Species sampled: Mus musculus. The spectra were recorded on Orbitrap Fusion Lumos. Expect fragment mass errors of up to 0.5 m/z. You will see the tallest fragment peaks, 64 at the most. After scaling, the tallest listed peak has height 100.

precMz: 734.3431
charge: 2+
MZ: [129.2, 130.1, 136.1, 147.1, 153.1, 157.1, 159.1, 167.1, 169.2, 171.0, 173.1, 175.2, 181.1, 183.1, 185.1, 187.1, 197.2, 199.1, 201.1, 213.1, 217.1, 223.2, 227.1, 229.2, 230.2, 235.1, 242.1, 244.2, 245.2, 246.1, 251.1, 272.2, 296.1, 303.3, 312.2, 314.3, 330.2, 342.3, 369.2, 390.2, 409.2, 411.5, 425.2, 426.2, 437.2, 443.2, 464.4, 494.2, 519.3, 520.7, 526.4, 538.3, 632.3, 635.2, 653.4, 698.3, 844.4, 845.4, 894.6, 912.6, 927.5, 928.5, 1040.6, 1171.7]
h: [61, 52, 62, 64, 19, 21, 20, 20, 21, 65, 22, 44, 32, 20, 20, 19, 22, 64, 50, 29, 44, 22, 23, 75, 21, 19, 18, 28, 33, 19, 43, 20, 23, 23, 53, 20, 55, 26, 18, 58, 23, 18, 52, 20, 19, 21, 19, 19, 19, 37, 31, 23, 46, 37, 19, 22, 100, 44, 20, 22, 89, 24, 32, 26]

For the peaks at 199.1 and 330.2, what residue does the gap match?
The step is 131.1; methionine (M) has residue mass 131.0 and matches it.

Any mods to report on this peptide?
Reportable modification: yes; phosphorylation on T5.

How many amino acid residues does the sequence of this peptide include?
It has 13 residues.

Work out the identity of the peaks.
147.1: y1 +K | 303.3: y3 +GV | 390.2: y4 +S | 519.3: y5 +E | 632.3: y6 +L | 844.4: y8 +PD | 635.2: y11++ +MIT[+79.9663] | 199.1: b2 +TP | 330.2: b3 +M | 443.2: b4 +I | 129.2: y1-H2O | 927.5: y9-H3PO4 | 464.4: y9-H3PO4++ | 1040.6: y10-H3PO4 | 1171.7: y11-H3PO4 | 181.1: b2-H2O | 425.2: b4-H2O | 526.4: b5-H3PO4 | 171.0: a2 | 426.2: b4-H2O M+1 | 845.4: y8 M+1 | 928.5: y9-H3PO4 M+1

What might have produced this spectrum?
TPMIT[+79.9663]PDLESGVK [confident, 99%]

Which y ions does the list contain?
y1, y3, y4, y5, y6, y8 and y11.

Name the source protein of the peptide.
Plexin-A4 (Plxna4, Q80UG2), residues 1637 to 1649.

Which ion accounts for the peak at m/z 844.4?
The ion y8 gives the peak at m/z 844.4; it corresponds to the last 8 residues (PDLESGVK), charge 1+.